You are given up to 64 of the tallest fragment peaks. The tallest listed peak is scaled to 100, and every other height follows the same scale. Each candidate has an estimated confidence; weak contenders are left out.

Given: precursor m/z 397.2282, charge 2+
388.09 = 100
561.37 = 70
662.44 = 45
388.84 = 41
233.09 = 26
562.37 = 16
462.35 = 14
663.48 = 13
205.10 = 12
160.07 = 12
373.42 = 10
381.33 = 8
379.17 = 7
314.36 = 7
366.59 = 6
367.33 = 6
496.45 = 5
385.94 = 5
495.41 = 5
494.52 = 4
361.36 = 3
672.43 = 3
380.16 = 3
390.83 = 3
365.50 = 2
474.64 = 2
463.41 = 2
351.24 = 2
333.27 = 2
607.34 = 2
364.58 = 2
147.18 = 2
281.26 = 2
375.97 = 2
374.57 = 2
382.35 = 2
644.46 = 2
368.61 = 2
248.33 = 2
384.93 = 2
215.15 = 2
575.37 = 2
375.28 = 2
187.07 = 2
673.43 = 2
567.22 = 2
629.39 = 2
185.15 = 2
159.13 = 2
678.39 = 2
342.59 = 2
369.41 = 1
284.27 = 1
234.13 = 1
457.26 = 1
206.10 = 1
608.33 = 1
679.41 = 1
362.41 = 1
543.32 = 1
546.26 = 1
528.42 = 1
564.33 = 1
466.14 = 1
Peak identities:
| m/z | ion |
|---|---|
| 361.36 | y3 +LTK |
| 462.35 | y4 +T |
| 561.37 | y5 +V |
| 662.44 | y6 +T |
| 233.09 | b2 +MT |
| 205.10 | a2 |
| 388.09 | parent-H2O^2+ |
| 463.41 | y4 13C |
| 562.37 | y5 13C |
| 663.48 | y6 13C |
Sequence: MTVTLTK, very strong
Mods: none
Calculated monoisotopic mass: 792.4415 Da
Share of listed intensity explained: 62%
Backbone bonds with an ion: 4 of 6
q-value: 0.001
Stretches of unproven order: L5-K7

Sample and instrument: The study covers Bathymodiolus thermophilus and Bathymodiolus azoricus. Experimental condition: material: gill tissue. Digestion of the proteins employed trypsin. The fragment scans are low resolution (about ±0.5 m/z).